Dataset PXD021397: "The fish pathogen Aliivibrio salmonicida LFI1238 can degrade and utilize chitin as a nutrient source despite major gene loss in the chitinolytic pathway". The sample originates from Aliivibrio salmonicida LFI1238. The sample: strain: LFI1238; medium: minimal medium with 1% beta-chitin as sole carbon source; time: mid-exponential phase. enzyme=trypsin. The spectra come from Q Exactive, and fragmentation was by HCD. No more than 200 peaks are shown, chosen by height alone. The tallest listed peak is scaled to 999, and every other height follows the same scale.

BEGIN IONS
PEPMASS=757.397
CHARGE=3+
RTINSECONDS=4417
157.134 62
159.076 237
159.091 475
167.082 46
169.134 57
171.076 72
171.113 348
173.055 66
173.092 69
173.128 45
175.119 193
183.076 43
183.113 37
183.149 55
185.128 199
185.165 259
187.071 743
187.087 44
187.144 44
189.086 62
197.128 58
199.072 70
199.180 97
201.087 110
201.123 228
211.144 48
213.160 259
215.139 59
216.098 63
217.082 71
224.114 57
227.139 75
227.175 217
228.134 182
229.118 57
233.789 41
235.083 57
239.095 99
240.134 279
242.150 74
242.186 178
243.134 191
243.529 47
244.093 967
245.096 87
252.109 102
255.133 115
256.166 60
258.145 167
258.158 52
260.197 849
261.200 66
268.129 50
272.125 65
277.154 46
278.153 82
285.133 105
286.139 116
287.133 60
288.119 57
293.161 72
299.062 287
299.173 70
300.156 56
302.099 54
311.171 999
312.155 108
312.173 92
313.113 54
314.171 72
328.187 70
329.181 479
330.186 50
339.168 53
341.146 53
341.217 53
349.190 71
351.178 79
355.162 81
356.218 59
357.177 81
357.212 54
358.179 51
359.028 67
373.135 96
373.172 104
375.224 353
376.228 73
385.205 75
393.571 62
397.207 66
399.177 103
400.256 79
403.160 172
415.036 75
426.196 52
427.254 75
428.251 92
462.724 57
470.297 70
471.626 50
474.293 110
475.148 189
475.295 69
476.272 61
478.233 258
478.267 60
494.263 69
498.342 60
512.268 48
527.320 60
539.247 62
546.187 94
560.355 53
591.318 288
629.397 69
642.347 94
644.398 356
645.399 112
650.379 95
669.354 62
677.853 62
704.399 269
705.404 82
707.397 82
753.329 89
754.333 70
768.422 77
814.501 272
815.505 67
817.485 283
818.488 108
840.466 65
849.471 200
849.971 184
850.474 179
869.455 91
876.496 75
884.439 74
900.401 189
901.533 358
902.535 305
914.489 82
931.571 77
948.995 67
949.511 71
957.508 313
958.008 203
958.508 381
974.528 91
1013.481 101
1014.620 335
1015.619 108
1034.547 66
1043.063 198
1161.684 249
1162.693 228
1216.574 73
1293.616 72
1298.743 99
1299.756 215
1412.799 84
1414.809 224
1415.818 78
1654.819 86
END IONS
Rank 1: ADGLSEWVNHFISGLGLVDLK
Reliability: 0.99
Modifications: none; Formula: C104H160N26O31; Matched intensity: 47%; Bond coverage: 14 of 20; Measured neutral mass: 2269.169 Da; Order not fixed by the main ion series: A1-D2, S5-E6, W7-V8, G14-L15, G16-L17, L20-K21
Fragment annotation:
260.197  y2
375.224  y3
474.293  y4
644.398  y6
814.501  y8
901.533  y9
1014.620  y10
1161.684  y11
1298.743  y12
1412.799  y13
849.471  y15^2
957.508  y17^2
187.071  b2
244.093  b3
357.177  b4
242.186  y2-H2O
357.212  y3-H2O
840.466  y15-H2O^2
948.995  y17-NH3^2
339.168  b4-H2O
426.196  b5-H2O
159.076  a2
216.098  a3
329.181  a4
228.134  internal GLG
240.134  internal GLS-H2O
258.145  internal GLS
286.139  internal DGL
328.187  internal LVD
341.217  internal GLGL
351.178  internal VNH
373.172  internal DGLS
385.205  internal GLVD
399.177  internal NHF
403.160  internal SEW
159.091  Imm-W
245.096  b3+i
261.200  y2+i
330.186  a4+i
376.228  y3+i
475.295  y4+i
645.399  y6+i
815.505  y8+i
849.971  y15^2+i
850.474  y15^2+2i
902.535  y9+i
958.008  y17^2+i
958.508  y17^2+2i
1015.619  y10+i
1162.693  y11+i